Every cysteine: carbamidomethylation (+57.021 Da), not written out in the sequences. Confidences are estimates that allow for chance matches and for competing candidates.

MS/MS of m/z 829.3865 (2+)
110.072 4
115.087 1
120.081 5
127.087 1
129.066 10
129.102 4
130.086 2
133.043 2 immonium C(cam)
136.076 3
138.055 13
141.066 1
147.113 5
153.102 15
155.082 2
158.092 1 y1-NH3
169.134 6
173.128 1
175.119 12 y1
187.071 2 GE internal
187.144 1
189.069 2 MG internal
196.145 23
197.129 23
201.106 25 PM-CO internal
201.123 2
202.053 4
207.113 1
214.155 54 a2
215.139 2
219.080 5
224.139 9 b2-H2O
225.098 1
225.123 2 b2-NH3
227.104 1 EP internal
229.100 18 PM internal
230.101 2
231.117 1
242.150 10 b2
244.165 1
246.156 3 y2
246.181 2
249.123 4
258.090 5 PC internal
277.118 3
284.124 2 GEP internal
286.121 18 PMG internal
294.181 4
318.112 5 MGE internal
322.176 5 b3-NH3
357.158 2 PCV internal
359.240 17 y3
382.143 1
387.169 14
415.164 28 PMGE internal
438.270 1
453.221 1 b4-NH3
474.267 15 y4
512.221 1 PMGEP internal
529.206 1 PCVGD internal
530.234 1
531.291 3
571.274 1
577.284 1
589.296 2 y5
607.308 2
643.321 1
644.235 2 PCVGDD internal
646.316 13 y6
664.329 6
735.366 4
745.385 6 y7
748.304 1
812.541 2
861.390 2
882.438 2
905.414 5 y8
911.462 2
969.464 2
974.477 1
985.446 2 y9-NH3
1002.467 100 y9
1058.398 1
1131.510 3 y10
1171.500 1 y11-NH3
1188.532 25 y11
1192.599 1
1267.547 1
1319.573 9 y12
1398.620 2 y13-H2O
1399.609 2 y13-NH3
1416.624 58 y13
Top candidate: QIPMGEPCVGDDIAR
P(correct): 99%
Other contenders: none
Mass error: -0.9 ppm; Matched intensity: 70%; Bonds covered: 13 of 14; Order taken from the database: Q1-I2

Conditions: Species listed for the study: Spodoptera frugiperda and Trichoplusia ni. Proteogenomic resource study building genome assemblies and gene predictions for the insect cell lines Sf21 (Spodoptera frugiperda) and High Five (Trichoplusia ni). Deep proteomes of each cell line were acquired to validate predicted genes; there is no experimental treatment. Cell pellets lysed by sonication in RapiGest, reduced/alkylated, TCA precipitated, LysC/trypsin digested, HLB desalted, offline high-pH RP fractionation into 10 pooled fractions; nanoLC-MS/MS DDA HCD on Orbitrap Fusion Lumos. Experimental condition: strain: Sf21; material: cells; extract: tryptic peptides, high pH reversed-phase prefractionated; method: MaxQuant Andromeda peak list, HCD FTMS. Proteins were cut into peptides with trypsin. Fragment m/z values are singly charged equivalents where a charge could be assigned, and as recorded otherwise.